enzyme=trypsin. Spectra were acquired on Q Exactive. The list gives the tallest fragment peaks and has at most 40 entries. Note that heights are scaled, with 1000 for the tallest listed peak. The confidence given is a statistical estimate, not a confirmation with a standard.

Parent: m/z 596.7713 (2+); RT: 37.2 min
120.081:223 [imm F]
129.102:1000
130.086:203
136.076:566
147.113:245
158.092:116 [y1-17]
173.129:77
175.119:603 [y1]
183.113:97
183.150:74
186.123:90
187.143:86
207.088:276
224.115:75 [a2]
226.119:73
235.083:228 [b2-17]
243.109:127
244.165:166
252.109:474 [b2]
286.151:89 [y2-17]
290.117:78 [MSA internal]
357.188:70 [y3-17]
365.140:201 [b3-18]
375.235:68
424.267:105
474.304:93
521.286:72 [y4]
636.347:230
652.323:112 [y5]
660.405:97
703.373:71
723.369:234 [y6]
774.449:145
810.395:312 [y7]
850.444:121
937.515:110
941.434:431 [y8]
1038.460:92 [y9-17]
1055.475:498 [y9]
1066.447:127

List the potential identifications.
1) HNMSAMFAQR, very strong

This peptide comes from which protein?
Flagellin (TDE_1477, Q73MN1), residues 5 to 14; the same sequence is also encoded elsewhere (other genes: 1).

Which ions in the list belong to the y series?
y1, y4, y5, y6, y7, y8 and y9.